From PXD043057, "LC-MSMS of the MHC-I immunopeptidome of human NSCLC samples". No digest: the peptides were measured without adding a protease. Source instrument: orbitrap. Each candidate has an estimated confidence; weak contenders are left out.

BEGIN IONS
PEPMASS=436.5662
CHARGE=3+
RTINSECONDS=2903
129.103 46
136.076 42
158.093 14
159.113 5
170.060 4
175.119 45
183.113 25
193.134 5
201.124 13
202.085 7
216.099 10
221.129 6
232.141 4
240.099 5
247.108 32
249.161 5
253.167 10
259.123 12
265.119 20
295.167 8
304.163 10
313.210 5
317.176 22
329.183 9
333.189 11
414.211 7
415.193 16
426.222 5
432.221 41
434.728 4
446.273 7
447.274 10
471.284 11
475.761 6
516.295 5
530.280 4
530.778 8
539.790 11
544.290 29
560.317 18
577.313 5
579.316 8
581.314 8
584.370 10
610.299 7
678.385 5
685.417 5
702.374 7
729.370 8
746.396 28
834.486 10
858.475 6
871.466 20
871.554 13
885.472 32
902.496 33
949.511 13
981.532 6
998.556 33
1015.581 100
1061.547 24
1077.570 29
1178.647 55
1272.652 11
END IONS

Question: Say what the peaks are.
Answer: 175.12 is y1+, 304.16 is y2+, 432.22 is y3+, 560.32 is y4+, 746.40 is y5+, 902.50 is y6+, 1015.58 is y7+, 1178.65 is y8+, 158.09 is y1-NH3+, 414.21 is y3-H2O+, 415.19 is y3-NH3+, 729.37 is y5-NH3+, 885.47 is y6-NH3+, 998.56 is y7-NH3+, 581.31 is y8-NH3++, 544.29 is b4-H2O+, 265.12 is a2+, 471.28 is RWK internal, 584.37 is LRWK internal, 136.08 is imm(Y)

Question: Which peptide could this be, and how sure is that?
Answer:
- EYLRWKQER (confident, 99%)

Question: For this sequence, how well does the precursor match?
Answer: The computed m/z is 436.5667; the error is therefore -1.1 ppm.

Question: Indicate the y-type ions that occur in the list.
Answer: y1, y2, y3, y4, y5, y6, y7 and y8.

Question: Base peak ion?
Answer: m/z 1015.581 is labelled y7+, which refers to the last 7 residues (LRWKQER), charge 1+.